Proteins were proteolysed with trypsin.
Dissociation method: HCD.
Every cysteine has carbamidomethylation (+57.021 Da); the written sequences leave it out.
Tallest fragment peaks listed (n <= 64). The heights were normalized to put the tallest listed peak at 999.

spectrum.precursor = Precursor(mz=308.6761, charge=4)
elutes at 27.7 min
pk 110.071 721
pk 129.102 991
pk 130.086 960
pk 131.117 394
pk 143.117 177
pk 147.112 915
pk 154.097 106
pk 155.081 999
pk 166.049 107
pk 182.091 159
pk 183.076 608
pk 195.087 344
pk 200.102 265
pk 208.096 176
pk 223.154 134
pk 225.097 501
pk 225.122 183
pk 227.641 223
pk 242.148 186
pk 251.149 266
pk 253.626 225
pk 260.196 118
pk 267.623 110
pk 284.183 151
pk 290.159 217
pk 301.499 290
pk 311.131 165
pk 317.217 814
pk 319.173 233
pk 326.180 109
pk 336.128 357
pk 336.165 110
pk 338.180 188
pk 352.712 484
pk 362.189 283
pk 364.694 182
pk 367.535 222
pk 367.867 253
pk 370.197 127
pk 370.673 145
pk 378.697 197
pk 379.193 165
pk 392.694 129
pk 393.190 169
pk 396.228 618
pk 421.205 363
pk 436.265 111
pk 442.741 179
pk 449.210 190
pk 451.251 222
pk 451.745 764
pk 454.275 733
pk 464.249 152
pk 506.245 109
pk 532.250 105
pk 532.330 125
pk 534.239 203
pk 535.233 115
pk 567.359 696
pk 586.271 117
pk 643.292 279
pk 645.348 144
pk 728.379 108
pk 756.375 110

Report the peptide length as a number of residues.
Length: 11 residues.

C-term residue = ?
Lysine, written K.

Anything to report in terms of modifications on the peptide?
No, there is none to report.

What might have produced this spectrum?
#1 LQAQSHLHGIK (prob. 99%)

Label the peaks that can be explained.
147.11 -> y1 +K, 260.20 -> y2 +I, 317.22 -> y3 +G, 454.28 -> y4 +H, 227.64 -> y4++, 567.36 -> y5 +L, 284.18 -> y5++, 352.71 -> y6++ +H, 396.23 -> y7++ +S, 242.15 -> b2 +LQ, 129.10 -> y1-H2O, 130.09 -> y1-NH3, 436.27 -> y4-H2O, 451.25 -> y8-H2O++, 451.75 -> y8-NH3++, 225.12 -> b2-NH3, 195.09 -> int HG, 200.10 -> int QA, 223.15 -> int HL-CO, 225.10 -> int SH, 251.15 -> int HL, 338.18 -> int SHL, 110.07 -> imm H